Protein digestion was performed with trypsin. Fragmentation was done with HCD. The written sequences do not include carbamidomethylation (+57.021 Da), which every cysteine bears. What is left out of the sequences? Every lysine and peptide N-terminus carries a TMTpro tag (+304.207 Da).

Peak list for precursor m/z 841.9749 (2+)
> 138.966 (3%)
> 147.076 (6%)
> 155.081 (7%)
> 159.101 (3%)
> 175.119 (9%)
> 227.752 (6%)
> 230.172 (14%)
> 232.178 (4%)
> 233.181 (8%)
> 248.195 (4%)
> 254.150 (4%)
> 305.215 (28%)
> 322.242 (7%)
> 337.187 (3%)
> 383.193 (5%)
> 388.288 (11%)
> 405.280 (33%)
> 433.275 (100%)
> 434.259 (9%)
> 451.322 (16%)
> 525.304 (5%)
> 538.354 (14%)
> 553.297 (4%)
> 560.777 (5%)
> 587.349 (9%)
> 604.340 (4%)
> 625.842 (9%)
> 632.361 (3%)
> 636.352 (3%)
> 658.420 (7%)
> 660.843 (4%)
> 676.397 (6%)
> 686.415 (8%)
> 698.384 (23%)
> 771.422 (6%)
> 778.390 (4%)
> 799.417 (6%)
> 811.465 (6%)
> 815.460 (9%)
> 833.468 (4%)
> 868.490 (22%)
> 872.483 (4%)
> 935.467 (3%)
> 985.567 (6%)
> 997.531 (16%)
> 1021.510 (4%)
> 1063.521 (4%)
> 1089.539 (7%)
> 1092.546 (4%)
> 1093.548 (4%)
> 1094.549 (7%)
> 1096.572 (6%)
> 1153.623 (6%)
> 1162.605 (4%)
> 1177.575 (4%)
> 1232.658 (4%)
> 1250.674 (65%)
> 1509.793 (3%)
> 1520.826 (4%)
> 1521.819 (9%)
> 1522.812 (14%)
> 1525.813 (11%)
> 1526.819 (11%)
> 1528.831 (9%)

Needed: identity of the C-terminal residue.
Lysine, written K.

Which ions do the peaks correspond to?
155.081  internal PG
254.150  internal PGV
305.215  intact tag
383.193  internal PGVE
405.280  a_1
433.275  b_1
451.322  y_1
538.354  y_2
553.297  internal PGVEGL
587.349  b_3
625.842  y_9++
658.420  a_4
686.415  b_4
698.384  y_3
811.465  y_4
815.460  b_5
833.468  p-NH3++
868.490  y_5
872.483  b_6
985.567  b_7
997.531  y_6
1153.623  y_8
1232.658  y_9-H2O
1250.674  y_9

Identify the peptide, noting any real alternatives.
QPGVEGLCSK
Assignment confidence: 99%
Other contenders: none close

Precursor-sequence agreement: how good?
The m/z calculates to 841.9732, so the error is +2.0 ppm.